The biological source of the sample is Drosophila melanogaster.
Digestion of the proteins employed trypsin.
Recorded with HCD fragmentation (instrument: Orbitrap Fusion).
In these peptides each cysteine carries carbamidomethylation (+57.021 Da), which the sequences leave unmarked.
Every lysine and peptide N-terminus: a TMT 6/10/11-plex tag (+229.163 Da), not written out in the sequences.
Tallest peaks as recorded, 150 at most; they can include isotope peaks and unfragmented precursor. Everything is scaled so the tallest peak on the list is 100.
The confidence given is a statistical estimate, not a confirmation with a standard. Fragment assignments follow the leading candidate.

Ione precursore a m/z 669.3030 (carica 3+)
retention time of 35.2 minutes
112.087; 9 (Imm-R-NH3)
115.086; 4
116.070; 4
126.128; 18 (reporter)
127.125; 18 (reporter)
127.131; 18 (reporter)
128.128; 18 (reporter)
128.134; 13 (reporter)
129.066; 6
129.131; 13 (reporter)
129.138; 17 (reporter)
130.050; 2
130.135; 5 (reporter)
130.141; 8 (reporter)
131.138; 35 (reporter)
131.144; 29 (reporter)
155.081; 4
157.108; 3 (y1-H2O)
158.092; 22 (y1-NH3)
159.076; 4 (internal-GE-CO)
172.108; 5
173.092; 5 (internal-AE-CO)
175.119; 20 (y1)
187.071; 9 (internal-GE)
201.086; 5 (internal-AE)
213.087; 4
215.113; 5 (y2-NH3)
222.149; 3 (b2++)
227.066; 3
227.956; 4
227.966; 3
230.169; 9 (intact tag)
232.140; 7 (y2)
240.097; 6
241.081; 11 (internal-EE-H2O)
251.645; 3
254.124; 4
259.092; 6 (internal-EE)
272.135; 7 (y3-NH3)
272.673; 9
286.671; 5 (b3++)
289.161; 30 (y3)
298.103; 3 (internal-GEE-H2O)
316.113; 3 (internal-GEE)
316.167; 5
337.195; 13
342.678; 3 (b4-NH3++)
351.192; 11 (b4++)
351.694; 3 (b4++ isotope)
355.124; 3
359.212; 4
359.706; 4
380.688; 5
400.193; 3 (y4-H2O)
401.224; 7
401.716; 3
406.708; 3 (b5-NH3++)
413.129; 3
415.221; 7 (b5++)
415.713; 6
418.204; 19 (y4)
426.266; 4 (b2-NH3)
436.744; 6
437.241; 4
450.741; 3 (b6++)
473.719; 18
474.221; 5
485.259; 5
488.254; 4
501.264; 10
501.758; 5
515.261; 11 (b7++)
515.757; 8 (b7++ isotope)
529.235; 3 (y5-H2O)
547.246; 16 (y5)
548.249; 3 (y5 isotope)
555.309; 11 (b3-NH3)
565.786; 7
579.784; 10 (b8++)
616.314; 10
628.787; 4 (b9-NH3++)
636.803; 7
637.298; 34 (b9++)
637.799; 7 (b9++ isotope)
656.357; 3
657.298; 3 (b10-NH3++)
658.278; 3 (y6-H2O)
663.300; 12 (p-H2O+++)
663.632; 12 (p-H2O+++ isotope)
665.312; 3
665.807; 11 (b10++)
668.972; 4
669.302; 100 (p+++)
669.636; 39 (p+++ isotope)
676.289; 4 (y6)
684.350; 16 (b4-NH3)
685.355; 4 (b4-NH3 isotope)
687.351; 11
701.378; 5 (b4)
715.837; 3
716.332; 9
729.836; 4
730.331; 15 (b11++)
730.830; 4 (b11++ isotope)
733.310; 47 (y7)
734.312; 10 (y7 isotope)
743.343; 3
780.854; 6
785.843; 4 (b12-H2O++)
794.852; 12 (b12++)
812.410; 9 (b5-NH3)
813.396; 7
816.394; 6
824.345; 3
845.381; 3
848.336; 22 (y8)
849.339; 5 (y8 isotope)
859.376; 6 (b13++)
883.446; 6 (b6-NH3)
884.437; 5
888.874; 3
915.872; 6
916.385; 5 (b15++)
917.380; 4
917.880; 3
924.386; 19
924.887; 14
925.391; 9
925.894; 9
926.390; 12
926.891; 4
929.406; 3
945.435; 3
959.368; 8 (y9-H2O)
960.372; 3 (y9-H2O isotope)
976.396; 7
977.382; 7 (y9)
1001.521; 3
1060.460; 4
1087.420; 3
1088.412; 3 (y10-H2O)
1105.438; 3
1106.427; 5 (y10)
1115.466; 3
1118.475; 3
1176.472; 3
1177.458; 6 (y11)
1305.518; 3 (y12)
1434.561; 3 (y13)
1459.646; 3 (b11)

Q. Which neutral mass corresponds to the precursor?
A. In daltons, 2004.887, from (m/z − 1.00728) × 3.

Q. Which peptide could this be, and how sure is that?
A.
* GREEQAEQ(deam)DGEEEGGR	very high, 98%

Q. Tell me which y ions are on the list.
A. y1, y2, y3, y4, y5, y6, y7, y8, y9, y10, y11, y12 and y13.